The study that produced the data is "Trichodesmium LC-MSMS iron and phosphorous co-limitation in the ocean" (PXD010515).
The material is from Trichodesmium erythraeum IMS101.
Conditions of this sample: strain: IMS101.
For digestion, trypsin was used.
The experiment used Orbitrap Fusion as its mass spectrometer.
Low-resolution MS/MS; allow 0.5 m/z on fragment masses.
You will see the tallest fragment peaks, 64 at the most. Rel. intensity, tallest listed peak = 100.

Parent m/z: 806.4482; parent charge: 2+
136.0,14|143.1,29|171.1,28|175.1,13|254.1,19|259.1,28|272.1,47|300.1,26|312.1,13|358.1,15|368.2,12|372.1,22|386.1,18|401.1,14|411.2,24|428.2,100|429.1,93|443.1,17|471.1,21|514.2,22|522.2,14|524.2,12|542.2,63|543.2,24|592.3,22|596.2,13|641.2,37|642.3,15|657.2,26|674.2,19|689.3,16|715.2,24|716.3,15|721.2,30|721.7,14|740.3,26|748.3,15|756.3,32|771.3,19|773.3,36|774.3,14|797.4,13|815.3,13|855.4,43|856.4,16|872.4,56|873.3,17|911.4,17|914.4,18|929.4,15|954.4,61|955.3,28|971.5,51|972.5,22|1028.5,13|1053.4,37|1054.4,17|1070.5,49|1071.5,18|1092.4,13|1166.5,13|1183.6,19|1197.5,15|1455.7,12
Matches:
1) AVEELVVVVMDRPR (prob. 0.99)
Molecular formula: C70H122N20O21S | Bond coverage: 11 of 13 | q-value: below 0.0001 | Source protein: D-fructose 1,6-bisphosphatase class 2/sedoheptulose 1,7-bisphosphatase (Tery_0948, Q117I5) | Order taken from the database: A1-V2, R12-P13
Identified fragments: 428.2 -> y3; 542.2 -> b5; 872.4 -> y7; 971.5 -> y8; 1070.5 -> y9; 272.1 -> y2 or a3; 855.4 -> y7-NH3; 641.2 -> b6; 773.3 -> y6; 756.3 -> y6-NH3; 721.2 -> y12^2+; 143.1 -> a2; 171.1 -> b2; 300.1 -> b3; 740.3 -> b7; 657.2 -> y5-NH3; 411.2 -> y3-NH3 or b4-H2O; 543.2 -> y4; 514.2 -> a5; 592.3 -> y10^2+; 972.5 -> y8 isotope; 1183.6 -> y10; 674.2 -> y5; 254.1 -> y2-H2O; 1071.5 -> y9 isotope; 873.3 -> y7 isotope; 856.4 -> y7-NH3 isotope; 642.3 -> b6 isotope; 774.3 -> y6 isotope; 401.1 -> a4; 1166.5 -> b11-H2O; 175.1 -> y1; 797.4 -> precursor-H2O^2+; 524.2 -> b5-H2O